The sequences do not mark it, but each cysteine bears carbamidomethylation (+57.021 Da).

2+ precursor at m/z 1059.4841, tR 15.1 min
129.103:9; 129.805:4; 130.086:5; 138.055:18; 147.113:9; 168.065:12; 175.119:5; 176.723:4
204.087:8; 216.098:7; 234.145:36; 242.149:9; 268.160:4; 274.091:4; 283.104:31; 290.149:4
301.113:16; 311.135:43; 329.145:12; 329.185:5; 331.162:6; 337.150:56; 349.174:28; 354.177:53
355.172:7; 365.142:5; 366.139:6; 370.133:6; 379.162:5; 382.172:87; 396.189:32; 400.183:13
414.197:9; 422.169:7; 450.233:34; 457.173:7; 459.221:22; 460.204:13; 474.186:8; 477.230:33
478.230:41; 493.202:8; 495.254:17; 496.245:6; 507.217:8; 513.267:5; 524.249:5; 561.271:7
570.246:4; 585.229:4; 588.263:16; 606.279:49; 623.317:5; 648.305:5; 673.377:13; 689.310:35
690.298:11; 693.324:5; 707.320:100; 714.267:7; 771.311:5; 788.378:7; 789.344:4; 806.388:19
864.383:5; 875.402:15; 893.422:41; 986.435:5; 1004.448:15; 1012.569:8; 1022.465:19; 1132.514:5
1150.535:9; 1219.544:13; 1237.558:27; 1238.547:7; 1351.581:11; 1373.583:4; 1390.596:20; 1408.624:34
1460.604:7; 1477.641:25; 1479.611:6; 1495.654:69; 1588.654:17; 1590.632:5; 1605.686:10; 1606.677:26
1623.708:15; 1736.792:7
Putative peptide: no reliable match
Measured neutral mass: 2116.954 Da

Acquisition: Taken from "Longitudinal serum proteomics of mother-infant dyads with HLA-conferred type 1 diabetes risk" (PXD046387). The sample was sourced from Homo sapiens. Serum diluted in 8 M urea, reduced (DTT), alkylated (IAA), trypsin digested, SepPak desalted; 500 ng on EASY-nLC 1200 with 40 cm C18 column, Q Exactive HF, data-dependent top-15 HCD. Recorded for this sample: material: serum; clinical group: HLA-conferred type 1 diabetes risk; time: time of delivery. Peptides were generated by digestion with trypsin. Fragmentation by HCD; spectra measured on Q Exactive HF.